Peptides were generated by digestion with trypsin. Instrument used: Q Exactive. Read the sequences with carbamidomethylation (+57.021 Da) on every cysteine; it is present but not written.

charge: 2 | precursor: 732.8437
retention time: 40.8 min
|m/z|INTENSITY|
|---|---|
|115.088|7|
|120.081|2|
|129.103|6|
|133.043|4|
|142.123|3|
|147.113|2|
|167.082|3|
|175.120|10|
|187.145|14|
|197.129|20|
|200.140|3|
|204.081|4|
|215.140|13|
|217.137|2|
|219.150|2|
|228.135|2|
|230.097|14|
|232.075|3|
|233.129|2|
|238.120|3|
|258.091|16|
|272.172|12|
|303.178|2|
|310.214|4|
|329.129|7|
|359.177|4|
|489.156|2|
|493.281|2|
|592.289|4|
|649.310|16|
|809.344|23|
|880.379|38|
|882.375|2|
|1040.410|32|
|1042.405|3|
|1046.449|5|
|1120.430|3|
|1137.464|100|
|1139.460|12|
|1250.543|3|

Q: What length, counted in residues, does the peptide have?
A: Residue count: 13.

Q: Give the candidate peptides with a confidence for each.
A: ITIPCACGGTMQR 0.99

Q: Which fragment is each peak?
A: y1 at 175.120; y2 at 303.178; y5 at 592.289; y6 at 649.310; y7 at 809.344; y8 at 880.379; y9 at 1040.410; y10 at 1137.464; y11 at 1250.543; b2 at 215.140; y10-NH3 at 1120.430; b2-H2O at 197.129; b3-H2O at 310.214; a2 at 187.145; internal-CA-CO at 204.081; internal-PC-CO at 230.097; internal-CA at 232.075; internal-PC at 258.091; internal-PCA at 329.129; imm C(cam) at 133.043

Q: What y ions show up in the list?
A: y1, y2, y5, y6, y7, y8, y9, y10 and y11.

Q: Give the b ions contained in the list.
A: b2.

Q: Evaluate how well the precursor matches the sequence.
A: A theoretical m/z of 732.8414 puts the error at +3.1 ppm.

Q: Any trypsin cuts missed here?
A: Missed sites: 0.